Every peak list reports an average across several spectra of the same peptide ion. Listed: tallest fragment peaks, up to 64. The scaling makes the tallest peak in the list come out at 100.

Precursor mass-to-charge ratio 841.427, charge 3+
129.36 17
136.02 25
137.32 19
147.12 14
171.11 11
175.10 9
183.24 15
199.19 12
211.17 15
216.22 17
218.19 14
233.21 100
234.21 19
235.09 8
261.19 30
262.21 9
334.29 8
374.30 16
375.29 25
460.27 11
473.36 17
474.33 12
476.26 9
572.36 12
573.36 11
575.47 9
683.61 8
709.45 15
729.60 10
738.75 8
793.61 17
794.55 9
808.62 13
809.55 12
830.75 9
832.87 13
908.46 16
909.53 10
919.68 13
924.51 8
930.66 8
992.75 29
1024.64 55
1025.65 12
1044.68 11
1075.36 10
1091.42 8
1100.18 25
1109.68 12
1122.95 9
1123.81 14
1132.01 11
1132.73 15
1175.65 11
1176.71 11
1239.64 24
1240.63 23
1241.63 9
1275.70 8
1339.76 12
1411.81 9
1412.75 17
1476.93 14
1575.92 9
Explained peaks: 147.12 y1 +K; 218.19 y2 +A; 460.27 y4 +EI; 575.47 y5 +D; 908.46 y8 +DAM[+15.9949]; 1239.64 y11 +MSI; 738.75 y13++ +HV; 1132.01 y20++; 261.19 b2 +FI; 375.29 b3 +N; 476.26 b4 +T; 729.60 y13-H2O++; 930.66 b8-H2O; 233.21 a2; 136.02 imm(Y); 909.53 y8 isotope; 1240.63 y11 isotope
Putative peptide: FINTPLYVVHVMSIDAM[+15.9949]DEIAK
Est. probability: 98%
Mods: oxidation on M17; Theoretical neutral mass: 2521.2597 Da; Intensity explained: 35%; Bond coverage: 10 of 21

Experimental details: Source organism: Zea mays. MS/MS fragmentation: HCD. Fragment tolerance: 0.5 m/z.